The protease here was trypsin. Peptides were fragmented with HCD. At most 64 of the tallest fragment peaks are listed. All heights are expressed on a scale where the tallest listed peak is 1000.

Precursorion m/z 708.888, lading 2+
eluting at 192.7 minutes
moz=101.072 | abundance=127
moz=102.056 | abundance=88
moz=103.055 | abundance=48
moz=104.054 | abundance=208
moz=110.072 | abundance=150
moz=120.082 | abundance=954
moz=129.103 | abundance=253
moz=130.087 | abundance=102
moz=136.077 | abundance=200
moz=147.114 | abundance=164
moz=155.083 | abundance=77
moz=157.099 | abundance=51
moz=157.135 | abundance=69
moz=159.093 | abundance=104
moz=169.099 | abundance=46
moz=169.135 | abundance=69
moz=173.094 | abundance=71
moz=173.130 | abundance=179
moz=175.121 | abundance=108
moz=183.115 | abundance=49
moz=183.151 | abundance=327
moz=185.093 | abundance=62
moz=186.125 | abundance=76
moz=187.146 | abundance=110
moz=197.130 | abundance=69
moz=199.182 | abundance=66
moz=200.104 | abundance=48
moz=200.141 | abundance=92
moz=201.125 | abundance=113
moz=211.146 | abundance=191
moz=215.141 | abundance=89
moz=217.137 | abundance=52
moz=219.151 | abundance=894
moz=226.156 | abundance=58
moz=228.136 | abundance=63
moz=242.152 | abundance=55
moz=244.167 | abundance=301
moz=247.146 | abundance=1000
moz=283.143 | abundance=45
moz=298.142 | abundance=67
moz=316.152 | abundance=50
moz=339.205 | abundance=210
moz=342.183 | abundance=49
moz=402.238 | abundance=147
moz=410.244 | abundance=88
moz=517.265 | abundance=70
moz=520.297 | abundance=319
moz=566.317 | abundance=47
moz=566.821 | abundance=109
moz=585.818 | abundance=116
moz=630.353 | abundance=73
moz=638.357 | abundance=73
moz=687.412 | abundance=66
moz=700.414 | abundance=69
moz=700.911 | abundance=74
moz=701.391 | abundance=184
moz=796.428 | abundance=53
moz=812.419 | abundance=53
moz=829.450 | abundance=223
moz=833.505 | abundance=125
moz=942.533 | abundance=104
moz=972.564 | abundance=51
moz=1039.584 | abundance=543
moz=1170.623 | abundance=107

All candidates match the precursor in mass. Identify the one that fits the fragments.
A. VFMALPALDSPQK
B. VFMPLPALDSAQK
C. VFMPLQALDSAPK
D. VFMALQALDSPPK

VFMPLQALDSAPK, option C. Series b and y, matched ions: 6 for A, 8 for B, 13 for C and 7 for D.

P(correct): 99%
Identified fragments: 247.15 = b2, 120.08 = immonium F, 219.15 = a2, 1039.58 = y10, 183.15 = int PL-CO, 520.30 = y10(2+), 244.17 = y2, 129.10 = y1-H2O, 829.45 = y8, 339.21 = int PLQ, 104.05 = immonium M, 211.15 = int PL, 701.39 = y7, 147.11 = y1, 402.24 = y4, 101.07 = immonium Q, 585.82 = y11(2+), 1170.62 = y11, 942.53 = y9, 130.09 = y1-NH3, 410.24 = int PLQA, 630.35 = y6, 638.36 = int PLQALD, 517.27 = y5, 298.14 = int LDS-H2O, 226.16 = y2-H2O, 242.15 = int LQ, 812.42 = y8-NH3, 316.15 = int LDS, 200.10 = int QA, 169.10 = int AP